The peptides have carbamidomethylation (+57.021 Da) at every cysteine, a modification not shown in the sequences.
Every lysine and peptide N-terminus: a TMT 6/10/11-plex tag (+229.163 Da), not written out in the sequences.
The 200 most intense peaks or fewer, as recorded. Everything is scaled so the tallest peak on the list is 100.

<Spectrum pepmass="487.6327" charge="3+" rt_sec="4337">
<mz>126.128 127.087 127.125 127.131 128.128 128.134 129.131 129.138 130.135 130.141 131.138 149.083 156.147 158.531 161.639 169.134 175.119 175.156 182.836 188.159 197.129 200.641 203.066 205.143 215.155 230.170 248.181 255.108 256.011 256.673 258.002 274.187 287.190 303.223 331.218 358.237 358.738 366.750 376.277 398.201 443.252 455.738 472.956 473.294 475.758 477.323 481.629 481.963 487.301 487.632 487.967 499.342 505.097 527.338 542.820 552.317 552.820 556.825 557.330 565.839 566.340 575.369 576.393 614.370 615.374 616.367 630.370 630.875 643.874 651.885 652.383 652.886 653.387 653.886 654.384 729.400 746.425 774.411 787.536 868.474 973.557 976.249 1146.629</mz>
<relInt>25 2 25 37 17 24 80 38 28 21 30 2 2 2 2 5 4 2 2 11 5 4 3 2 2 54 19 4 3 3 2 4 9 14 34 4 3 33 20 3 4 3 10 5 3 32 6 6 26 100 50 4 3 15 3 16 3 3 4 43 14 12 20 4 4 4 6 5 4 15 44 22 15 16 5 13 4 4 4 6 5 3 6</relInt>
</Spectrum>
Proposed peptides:
  TPVSDRVTK (99%)
Mods: only the fixed ones; Molecular formula: C58[13C]8H115N15[15N]2O19; Mass error: -0.1 ppm; Share of listed intensity explained: 71%; Species: Homo sapiens; Observed mass: 1459.876 Da; Order taken from the database: P2-V3
Fragment ions:
487.632	precursor^3
129.131	reporter ion
230.170	intact tag
487.967	precursor^3 13C
565.839	y8^2
129.138	reporter ion
127.131	reporter ion
331.218	b1
366.750	y4^2
477.323	y2
131.138	reporter ion
130.135	reporter ion
127.125	reporter ion
126.128	reporter ion
128.134	reporter ion
130.141	reporter ion
376.277	y1
576.393	y3
128.128	reporter ion
527.338	b3
303.223	a1
566.340	y8^2 13C
729.400	b5
868.474	b6-NH3
481.629	precursor-H2O^3
481.963	precursor-H2O^3 13C
169.134	int(PV-CO)
197.129	int(PV)
443.252	b6^2
614.370	b4
557.330	y8-NH3^2
499.342	a3
358.237	y4-NH3^2
203.066	int(SD)
358.738	y4-NH3^2 13C

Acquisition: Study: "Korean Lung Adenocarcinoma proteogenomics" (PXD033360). The sample comes from Homo sapiens. Peptides were produced with trypsin as the protease. Instrument = Q Exactive; fragmentation = HCD.